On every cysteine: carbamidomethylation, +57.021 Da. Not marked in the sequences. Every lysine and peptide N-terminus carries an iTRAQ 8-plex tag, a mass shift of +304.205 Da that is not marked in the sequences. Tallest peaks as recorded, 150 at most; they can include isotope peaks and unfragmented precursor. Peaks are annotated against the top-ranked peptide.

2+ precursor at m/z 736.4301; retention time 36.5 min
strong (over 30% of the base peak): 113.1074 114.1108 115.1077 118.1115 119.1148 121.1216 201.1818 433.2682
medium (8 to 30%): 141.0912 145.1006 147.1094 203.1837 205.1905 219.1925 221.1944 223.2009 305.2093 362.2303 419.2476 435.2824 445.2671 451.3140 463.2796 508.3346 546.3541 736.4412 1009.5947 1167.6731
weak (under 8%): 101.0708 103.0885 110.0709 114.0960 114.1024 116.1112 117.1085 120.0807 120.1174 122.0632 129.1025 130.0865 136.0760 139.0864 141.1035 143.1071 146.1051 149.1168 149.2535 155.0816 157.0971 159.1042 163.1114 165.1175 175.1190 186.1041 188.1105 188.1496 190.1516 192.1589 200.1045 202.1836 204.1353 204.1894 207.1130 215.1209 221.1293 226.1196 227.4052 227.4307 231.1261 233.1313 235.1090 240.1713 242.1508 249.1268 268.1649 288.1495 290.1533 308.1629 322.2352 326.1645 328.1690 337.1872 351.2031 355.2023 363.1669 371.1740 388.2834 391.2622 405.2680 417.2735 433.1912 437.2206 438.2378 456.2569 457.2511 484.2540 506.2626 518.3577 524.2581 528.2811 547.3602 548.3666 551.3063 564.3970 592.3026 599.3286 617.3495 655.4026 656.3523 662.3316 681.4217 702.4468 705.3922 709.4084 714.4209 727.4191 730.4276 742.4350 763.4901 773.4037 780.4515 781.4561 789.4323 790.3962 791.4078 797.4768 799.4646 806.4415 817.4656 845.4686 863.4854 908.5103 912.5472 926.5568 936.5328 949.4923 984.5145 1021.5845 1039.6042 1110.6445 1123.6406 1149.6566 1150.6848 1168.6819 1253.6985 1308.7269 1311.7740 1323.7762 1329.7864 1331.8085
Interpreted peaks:
m/z 451.3140: y1 +K
m/z 508.3346: y2 +G
m/z 655.4026: y3 +F
m/z 742.4350: y4 +S
m/z 912.5472: y6 +GL
m/z 1009.5947: y7 +P
m/z 1110.6445: y8 +T
m/z 362.2303: b1 +G
m/z 463.2796: b2 +T
m/z 617.3495: b4 +PG
m/z 730.4276: b5 +L
m/z 817.4656: b6 +S
m/z 445.2671: b2-H2O
m/z 799.4646: b6-H2O
m/z 435.2824: a2
m/z 727.4191: precursor-H2O^2
m/z 268.1649: int. PGL
m/z 305.2093: cleaved tag
m/z 113.1074: reporter ion
m/z 114.1024: reporter ion
m/z 114.1108: reporter ion
m/z 115.1077: reporter ion
m/z 116.1112: reporter ion
m/z 117.1085: reporter ion
m/z 118.1115: reporter ion
m/z 119.1148: reporter ion
m/z 120.1174: reporter ion
m/z 121.1216: reporter ion
Interpretation: GTPGLSFGK [strong]
Mods: only the fixed ones | Molecular formula: C53[13C]14H110N16[15N]2O18 | Monoisotopic mass: 1470.8656 Da | Precursor mass error: -13.5 ppm | Matched intensity: 58% | Backbone bonds with an ion: 8 of 8 | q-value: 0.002 | Observed mass: 1470.846 Da

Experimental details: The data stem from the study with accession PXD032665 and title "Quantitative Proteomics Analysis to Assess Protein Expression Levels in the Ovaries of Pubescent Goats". The sample is from Capra hircus. Sample conditions: strain: Anhui white goat; material: ovary; itraq mix: prepubertal and pubertal ovaries. The proteins were cleaved with trypsin. For these measurements the instrument was Q Exactive HF.